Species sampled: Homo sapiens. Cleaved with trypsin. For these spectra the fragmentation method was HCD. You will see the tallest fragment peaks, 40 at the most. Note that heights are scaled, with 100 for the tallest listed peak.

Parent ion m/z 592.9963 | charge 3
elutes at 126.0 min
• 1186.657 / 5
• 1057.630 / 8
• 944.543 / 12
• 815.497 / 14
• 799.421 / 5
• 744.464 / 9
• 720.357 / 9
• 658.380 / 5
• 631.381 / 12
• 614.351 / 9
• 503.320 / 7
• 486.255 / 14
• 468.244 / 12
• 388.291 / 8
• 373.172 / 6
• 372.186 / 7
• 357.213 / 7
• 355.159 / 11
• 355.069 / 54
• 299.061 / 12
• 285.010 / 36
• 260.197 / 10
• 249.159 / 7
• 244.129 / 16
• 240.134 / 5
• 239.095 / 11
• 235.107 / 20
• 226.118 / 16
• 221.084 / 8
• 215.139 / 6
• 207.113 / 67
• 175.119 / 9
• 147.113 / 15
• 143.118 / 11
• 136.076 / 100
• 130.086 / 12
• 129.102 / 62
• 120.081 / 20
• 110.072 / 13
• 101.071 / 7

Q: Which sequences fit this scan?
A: AYIDKEIEALQDKIK
Est. probability: 0.99
Not ruled out: n/a

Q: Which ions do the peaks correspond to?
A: imm. Q = 101.071; y1-H2O = 129.102; y1-NH3 = 130.086; imm. Y = 136.076; y1 = 147.113; a2 = 207.113; b2 = 235.107; int. DK = 244.129; y2 = 260.197; int. DKE-H2O = 355.159; int. IDK = 357.213; int. QDK = 372.186; int. DKE = 373.172; y3 = 388.291; int. IDKE = 486.255; y4 = 503.320; y5-NH3 = 614.351; y5 = 631.381; b6 = 720.357; y6 = 744.464; y7 = 815.497; y8 = 944.543; y9 = 1057.630; y10 = 1186.657

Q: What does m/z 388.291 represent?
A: The annotation at m/z 388.291 is y3, which stands for the last 3 residues (KIK), charge 1+.

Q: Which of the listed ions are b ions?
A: b2 and b6.

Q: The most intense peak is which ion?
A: m/z 136.076 is labelled imm. Y, which refers to the immonium ion of tyrosine.